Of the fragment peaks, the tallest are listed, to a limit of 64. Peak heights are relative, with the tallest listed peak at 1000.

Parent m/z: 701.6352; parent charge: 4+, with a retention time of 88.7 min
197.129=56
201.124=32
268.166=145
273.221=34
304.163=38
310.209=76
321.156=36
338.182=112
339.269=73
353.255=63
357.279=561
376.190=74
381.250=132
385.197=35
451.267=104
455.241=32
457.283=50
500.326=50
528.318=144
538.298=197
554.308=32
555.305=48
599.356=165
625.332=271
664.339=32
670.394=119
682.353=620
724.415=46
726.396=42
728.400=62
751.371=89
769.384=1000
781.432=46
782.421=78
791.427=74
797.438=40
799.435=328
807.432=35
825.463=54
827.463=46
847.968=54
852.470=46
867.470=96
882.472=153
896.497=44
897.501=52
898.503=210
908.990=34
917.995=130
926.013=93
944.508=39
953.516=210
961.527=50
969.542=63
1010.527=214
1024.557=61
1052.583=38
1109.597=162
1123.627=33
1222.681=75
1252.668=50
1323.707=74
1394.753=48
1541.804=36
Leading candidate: APVLFAAEVATGLFGHLVGAISGSSIYR 0.99
Formula: C130H203N33O36; Monoisotopic mass: 2802.5068 Da; Precursor mass error: +1.7 ppm; Bond coverage: 21 of 27; Protein: Metalloprotease PmbA (pmbA, A0A6L9JWN0); Species: Photorhabdus laumondii; Precursor neutral mass: 2802.512 Da
Explained peaks: int. PV 197.13; int. IS 201.12; b3 268.17; y5-H2O++ 304.16; int. PVL 310.21; y2-NH3 321.16; y2 338.18; a4 353.26; y7-H2O++ 376.19; b4 381.25; y7++ 385.20; y3 451.27; int. LFGH 455.24; int. PVLF 457.28; a5 500.33; b5 528.32; y4 538.30; y11++ 555.31; b6 599.36; y5 625.33; y6-H2O 664.34; b7 670.39; y6 682.35; y7-H2O 751.37; y7 769.38; b8-H2O 781.43; y15++ 782.42; b16++ 791.43; b8 799.44; b17++ 847.97; y17++ 867.47; y8 882.47; b18++ 897.50; b9 898.50; y18-H2O++ 908.99; y18++ 918.00; b19++ 926.01; y19-H2O++ 944.51; b20++ 961.53; b10 969.54; y10 1010.53; b11-H2O 1052.58; y11 1109.60; y12 1222.68

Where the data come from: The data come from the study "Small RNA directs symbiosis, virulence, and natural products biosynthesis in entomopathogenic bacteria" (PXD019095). Taxonomy: Photorhabdus laumondii. Proteins were digested with trypsin. Instrument for these spectra: Q Exactive.